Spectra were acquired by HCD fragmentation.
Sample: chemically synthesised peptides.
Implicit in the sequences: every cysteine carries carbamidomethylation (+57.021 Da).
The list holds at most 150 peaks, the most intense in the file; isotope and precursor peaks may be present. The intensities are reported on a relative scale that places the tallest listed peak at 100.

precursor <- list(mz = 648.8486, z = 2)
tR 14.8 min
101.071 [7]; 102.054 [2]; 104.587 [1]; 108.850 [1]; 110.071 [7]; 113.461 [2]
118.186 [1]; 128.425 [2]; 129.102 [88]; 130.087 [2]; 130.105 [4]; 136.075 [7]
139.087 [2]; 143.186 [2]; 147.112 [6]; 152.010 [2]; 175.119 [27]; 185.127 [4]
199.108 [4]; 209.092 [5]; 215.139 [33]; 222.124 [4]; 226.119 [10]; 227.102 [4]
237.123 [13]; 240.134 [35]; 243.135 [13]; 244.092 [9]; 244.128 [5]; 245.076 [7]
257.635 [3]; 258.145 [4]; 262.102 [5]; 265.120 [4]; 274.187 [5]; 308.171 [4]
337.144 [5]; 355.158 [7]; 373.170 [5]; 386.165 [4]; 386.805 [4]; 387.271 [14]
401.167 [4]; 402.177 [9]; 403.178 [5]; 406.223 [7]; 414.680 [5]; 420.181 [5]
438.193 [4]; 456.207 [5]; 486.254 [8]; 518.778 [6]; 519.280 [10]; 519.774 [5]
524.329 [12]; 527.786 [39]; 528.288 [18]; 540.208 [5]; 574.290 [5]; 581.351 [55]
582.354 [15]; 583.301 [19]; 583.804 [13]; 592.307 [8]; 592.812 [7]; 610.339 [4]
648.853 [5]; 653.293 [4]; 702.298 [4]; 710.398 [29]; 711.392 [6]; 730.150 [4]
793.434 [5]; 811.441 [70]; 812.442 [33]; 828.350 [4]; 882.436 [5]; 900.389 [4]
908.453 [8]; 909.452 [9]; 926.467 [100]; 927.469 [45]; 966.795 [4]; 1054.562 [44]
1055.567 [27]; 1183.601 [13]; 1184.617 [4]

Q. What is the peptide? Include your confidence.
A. IEKDTEGHLVR - high, 99%

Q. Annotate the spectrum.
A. y(1) at 175.12, y(2) at 274.19, y(3) at 387.27, y(4) at 524.33, y(5) at 581.35, y(6) at 710.40, y(7) at 811.44, y(7)++ at 406.22, y(8) at 926.47, y(9) at 1054.56, y(9)++ at 527.79, y(10) at 1183.60, y(10)++ at 592.31, b(2) at 243.14, b(4) at 486.25, y(7)-H2O at 793.43, y(8)-H2O at 908.45, y(9)-H2O++ at 518.78, y(10)-H2O++ at 583.30, a(2) at 215.14, precursor++ at 648.85, int(EK-H2O) at 240.13, int(KD) at 244.13, int(EK) at 258.15, int(GHL) at 308.17, int(EKD-H2O) at 355.16, int(EKD) at 373.17, E immonium at 102.05, H immonium at 110.07, y(9)++ isotope at 528.29, y(5) isotope at 582.35, y(10)-H2O++ isotope at 583.80, y(10)++ isotope at 592.81, y(7) isotope at 812.44, y(8) isotope at 927.47, y(9) isotope at 1055.57